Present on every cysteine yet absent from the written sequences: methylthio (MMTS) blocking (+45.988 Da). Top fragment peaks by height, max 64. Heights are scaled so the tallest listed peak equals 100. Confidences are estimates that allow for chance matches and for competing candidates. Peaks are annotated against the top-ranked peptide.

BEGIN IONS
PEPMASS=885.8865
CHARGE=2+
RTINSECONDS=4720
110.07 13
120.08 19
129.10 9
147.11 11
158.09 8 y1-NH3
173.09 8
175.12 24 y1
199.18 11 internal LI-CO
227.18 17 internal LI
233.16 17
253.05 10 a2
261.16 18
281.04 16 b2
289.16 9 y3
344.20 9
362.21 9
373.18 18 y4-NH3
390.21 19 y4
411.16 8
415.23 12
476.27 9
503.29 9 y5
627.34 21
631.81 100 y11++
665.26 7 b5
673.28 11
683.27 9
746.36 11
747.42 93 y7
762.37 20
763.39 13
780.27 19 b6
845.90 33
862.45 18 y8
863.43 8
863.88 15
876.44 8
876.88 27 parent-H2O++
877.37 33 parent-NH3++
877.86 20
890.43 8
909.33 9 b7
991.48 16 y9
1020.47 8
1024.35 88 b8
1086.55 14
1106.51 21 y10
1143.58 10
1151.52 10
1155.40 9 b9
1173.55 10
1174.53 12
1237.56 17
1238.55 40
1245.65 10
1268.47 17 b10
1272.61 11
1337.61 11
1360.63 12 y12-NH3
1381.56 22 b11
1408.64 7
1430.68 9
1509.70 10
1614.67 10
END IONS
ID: CMLDRDEDMLITGGR (prob. 0.99)
Modifications: only the fixed ones | Backbone bonds with an ion: 11 of 14 | Source protein: Xanthine dehydrogenase/oxidase (Xdh, P22985) | Order not shown by the fragments: C1-M2, L3-D4

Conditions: The sample is from Rattus norvegicus. Sample conditions: strain: BXH6 recombinant inbred; material: liver; genotype: Tuft1 nonsense mutant. Cleavage enzyme: trypsin. Data were collected with HCD fragmentation on Orbitrap Exploris 480.